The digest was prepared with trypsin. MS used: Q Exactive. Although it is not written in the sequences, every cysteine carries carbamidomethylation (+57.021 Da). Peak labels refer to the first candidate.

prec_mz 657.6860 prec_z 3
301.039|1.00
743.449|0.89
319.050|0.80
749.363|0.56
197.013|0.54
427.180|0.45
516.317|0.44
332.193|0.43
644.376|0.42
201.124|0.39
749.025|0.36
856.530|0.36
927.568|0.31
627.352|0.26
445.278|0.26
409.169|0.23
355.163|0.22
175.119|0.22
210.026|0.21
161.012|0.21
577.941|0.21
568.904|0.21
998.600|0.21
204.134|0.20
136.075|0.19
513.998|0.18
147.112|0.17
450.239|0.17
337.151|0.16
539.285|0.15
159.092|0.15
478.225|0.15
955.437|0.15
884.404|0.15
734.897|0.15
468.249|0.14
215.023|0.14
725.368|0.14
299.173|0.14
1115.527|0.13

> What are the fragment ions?
147.112 y1 +K | 204.134 y2 +G | 332.193 y4 +GA | 445.278 y5 +L | 516.317 y6 +A | 644.376 y7 +Q | 743.449 y8 +V | 856.530 y9 +I | 927.568 y10 +A | 998.600 y11 +A | 1115.527 b12 | 627.352 y7-NH3 | 734.897 y16-NH3^2+ | 355.163 b4-H2O | 468.249 b5-H2O | 539.285 b6-H2O | 884.404 b9-H2O | 955.437 b10-H2O | 201.124 a2 | 299.173 internal-VQA

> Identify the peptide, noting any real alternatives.
1. EVGSIAEDTAAAIVQALGAGK (confident)

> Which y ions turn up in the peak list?
y1, y2, y4, y5, y6, y7, y8, y9, y10 and y11.